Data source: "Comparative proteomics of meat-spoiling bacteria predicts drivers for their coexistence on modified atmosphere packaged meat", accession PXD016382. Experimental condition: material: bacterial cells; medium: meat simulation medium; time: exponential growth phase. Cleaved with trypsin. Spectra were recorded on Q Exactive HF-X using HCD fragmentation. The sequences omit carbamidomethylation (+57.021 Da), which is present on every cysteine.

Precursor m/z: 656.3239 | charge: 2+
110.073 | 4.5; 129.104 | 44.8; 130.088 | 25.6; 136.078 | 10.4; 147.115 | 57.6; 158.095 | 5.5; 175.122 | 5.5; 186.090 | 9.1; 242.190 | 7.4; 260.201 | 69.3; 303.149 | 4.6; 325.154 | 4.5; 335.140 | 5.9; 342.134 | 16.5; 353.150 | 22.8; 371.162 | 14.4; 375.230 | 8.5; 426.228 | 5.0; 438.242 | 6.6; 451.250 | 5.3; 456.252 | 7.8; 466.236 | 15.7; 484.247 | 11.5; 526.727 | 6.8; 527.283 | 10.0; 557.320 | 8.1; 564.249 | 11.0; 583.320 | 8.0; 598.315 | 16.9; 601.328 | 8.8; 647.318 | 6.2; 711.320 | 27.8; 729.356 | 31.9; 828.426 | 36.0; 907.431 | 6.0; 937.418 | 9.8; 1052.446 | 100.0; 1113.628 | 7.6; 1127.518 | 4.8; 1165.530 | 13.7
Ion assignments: b8+ (1052.45), y2+ (260.20), y1+ (147.12), y1-H2O+ (129.10), b5+ (711.32), y1-NH3+ (130.09), int PED (342.13), b9+ (1165.53), b4+ (564.25), Y immonium (136.08), b7+ (937.42), y5+ (601.33), y3+ (375.23), y5-H2O+ (583.32), y2-H2O+ (242.19), b8++ (526.73), precursor-H2O++ (647.32), b2-NH3+ (303.15)
Peptide candidates:
1. YRDEFPEDIK: 0.99
Formula: C59H86N14O20 | Mass error: +14.4 ppm | Bonds covered: 5 of 9 | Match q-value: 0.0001